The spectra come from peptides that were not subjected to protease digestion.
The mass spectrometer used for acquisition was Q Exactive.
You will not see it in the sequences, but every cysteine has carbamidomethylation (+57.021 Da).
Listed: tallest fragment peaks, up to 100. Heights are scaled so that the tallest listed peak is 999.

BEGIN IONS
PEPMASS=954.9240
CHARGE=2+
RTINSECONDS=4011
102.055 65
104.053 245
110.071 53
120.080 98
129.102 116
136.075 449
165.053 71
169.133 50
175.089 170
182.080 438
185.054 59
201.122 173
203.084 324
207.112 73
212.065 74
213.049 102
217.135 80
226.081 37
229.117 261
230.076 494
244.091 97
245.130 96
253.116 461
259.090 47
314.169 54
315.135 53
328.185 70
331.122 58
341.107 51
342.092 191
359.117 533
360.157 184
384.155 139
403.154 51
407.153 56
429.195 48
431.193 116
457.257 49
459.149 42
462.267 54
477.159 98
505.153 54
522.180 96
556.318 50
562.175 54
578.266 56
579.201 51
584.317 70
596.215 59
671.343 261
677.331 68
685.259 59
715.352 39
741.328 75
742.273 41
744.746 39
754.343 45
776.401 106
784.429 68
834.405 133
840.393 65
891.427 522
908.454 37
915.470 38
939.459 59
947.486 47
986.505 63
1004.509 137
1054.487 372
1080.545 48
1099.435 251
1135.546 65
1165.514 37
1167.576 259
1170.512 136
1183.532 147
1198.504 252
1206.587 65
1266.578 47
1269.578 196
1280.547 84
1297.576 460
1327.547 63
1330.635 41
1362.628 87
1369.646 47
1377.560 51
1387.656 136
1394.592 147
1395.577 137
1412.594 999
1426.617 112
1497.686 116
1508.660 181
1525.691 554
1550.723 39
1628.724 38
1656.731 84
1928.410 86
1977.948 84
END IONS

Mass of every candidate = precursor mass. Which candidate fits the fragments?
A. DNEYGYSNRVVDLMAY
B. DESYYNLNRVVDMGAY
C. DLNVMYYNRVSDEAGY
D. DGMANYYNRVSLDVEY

A

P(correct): 99%
Labelled peaks: y1 = 182.080, y2 = 253.116, y3 = 384.155, y9 = 1080.545, y10 = 1167.576, y11 = 1330.635, y12 = 1387.656, y13 = 1550.723, y14 2+ = 840.393, b2 = 230.076, b3 = 359.117, b4 = 522.180, b5 = 579.201, b9 = 1099.435, b10 = 1198.504, b11 = 1297.576, b12 = 1412.594, b13 = 1525.691, b14 = 1656.731, y12-H2O = 1369.646, b2-H2O = 212.065, b2-NH3 = 213.049, b3-H2O = 341.107, b3-NH3 = 342.092, b4-NH3 = 505.153, b5-NH3 = 562.175, b11-NH3 = 1280.547, b12-H2O = 1394.592, b12-NH3 = 1395.577, b13-NH3 = 1508.660, b13-H2O 2+ = 754.343, a3 = 331.122, a10 = 1170.512, a11 = 1269.578, a13 = 1497.686, a14 = 1628.724, int(MA-CO) = 175.089, int(DL-CO) = 201.122, int(MA) = 203.084, int(LM-CO) = 217.135, int(NE-H2O) = 226.081, int(DL) = 229.117, int(NE) = 244.091, int(LM) = 245.130, int(VVD) = 314.169, int(VDL) = 328.185, int(DLM) = 360.157, int(NEY) = 407.153, int(DLMA) = 431.193, imm. E = 102.055, imm. M = 104.053, imm. Y = 136.075